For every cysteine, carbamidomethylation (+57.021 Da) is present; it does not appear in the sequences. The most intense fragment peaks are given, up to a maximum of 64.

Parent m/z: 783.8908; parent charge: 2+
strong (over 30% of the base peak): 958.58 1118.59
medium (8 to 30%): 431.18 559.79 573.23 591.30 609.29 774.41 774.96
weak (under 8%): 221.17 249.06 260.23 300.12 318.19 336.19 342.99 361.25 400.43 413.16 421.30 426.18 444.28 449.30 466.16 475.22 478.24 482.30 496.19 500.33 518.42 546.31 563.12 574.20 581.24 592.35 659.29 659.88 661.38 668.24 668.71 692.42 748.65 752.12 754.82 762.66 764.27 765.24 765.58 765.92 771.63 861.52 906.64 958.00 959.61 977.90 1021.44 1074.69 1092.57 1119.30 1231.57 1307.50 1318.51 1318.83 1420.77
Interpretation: TFSLCPSLDASQLK [secure]
Mods: only the fixed ones | Molecular formula: C68H111N17O23S | Monoisotopic mass: 1565.7759 Da | Explained intensity: 76% | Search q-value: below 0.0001 | Organism: Prymnesium parvum | Stretches of unproven order: T1-F2, P6-S7, S11-Q12, L13-K14
Ion assignments:
y2: 260.23
y4: 475.22
y5: 546.31
y6: 661.38
y7: 774.41
y9: 958.58
y10: 1118.59
y10++: 559.79
y11: 1231.57
y12: 1318.83
y12++: 659.88
b2: 249.06
b3: 336.19
b4: 449.30
b5: 609.29
b8: 906.64
b9: 1021.44
b10: 1092.57
b3-H2O: 318.19
b5-H2O: 591.30
a5: 581.24
b4-H2O or y8++: 431.18
parent-H2O++: 774.96
b5-H2O M+1: 592.35
y9 M+1: 959.61

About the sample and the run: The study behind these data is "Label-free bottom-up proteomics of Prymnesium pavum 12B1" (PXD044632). The sample derives from Prymnesium parvum. The sample: strain: 12B1; material: lyophilized cell pellet; extract: tryptic peptides (urea/SDS lysate). Proteolysis: trypsin. Acquisition details: instrument Orbitrap Fusion, fragmentation CID. Fragments were measured at unit resolution, so match them within 0.5 m/z.